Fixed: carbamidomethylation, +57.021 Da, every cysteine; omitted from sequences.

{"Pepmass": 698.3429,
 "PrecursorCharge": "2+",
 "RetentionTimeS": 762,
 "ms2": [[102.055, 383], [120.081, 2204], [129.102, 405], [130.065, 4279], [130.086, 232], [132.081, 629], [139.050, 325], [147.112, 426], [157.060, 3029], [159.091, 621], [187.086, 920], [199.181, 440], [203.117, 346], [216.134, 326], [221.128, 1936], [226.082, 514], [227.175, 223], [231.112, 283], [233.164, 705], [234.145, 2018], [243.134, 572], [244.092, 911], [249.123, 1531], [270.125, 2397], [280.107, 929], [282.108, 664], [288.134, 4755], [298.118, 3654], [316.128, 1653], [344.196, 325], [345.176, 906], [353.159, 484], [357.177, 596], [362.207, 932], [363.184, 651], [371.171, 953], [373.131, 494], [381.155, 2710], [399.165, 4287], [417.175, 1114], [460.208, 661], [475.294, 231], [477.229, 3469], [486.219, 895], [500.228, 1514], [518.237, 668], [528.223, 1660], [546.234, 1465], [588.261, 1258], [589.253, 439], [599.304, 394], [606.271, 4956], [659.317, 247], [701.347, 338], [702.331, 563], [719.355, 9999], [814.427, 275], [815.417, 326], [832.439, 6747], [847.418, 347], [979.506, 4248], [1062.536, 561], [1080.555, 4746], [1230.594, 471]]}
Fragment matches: {"147.112": "y1", "234.145": "y2", "363.184": "y3", "477.229": "y4", "606.271": "y5", "719.355": "y6", "832.439": "y7", "979.506": "y8", "1080.555": "y9", "316.128": "b2", "417.175": "b3", "129.102": "y1-H2O", "130.086": "y1-NH3", "216.134": "y2-H2O", "345.176": "y3-H2O", "460.208": "y4-NH3", "588.261": "y5-H2O", "701.347": "y6-H2O", "702.331": "y6-NH3", "814.427": "y7-H2O", "815.417": "y7-NH3", "1062.536": "y9-H2O", "298.118": "b2-H2O", "399.165": "b3-H2O", "546.234": "b4-H2O", "659.317": "b5-H2O", "102.055": "a1", "288.134": "a2", "199.181": "internal II-CO", "221.128": "internal TF-CO", "226.082": "internal EN-H2O", "227.175": "internal II", "231.112": "internal TF-H2O", "243.134": "internal IE", "244.092": "internal EN", "249.123": "internal TF", "344.196": "internal TFI-H2O", "357.177": "internal IEN", "362.207": "internal TFI", "475.294": "internal TFII", "486.219": "internal IENE", "120.081": "imm(F)", "159.091": "imm(W)"}
Likeliest peptide: EWTFIIENESK, 99%
PTMs: none | Molecular formula: C64H94N14O21 | Matched intensity: 75% | Cleavages seen: 9 of 10 | Observed mass: 1394.671 Da | Residues whose order the peaks leave open: E1-W2

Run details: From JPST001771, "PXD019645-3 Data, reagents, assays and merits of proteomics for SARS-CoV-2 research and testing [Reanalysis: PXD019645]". Sample conditions: material: cells. Protease: trypsin. The instrument was Orbitrap Fusion Lumos.